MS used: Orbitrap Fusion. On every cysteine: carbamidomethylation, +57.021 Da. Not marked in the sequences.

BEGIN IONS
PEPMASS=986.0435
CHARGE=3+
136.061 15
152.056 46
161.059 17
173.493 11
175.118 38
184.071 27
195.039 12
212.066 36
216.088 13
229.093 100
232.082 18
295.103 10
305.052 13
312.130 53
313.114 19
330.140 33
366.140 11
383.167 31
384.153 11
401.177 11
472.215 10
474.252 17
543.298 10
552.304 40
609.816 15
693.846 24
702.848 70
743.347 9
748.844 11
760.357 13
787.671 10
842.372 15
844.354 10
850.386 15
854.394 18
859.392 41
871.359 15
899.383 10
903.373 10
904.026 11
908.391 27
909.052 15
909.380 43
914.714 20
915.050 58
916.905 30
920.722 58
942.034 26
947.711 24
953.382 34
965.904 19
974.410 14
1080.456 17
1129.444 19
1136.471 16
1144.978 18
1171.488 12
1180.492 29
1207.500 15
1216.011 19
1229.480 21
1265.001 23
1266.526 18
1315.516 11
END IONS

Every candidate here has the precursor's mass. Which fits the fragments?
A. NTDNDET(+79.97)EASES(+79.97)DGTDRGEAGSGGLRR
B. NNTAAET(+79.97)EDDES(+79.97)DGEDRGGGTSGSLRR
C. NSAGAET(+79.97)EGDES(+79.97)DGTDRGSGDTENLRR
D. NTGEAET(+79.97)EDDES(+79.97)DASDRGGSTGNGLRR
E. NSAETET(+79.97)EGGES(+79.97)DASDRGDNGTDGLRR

The answer is NNTAAET(+79.97)EDDES(+79.97)DGEDRGGGTSGSLRR, option B. Compare the matched b and y ions: 1 for A, 12 for B, 4 for C, 1 for D and 1 for E.

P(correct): 0.98
Fragment annotation:
175.118: y1
212.066: b2-NH3
229.093: b2
312.130: b3-H2O
313.114: b3-NH3
330.140: b3
383.167: b4-H2O
384.153: b4-NH3
401.177: b4
472.215: b5
474.252: y10²⁺
543.298: y11-H2O²⁺
552.304: y11²⁺
609.816: y12²⁺
693.846: y14-H2O²⁺
702.848: y14²⁺
760.357: y15²⁺
859.392: y17-H3PO4²⁺
899.383: y17-H2O²⁺
908.391: y17²⁺
916.905: y18-H3PO4²⁺
953.382: precursor-H3PO4³⁺
965.904: y18²⁺
1129.444: y21-H3PO4²⁺
1229.480: y23-H3PO4²⁺
1265.001: y24-H3PO4²⁺
1315.516: y25-H3PO4²⁺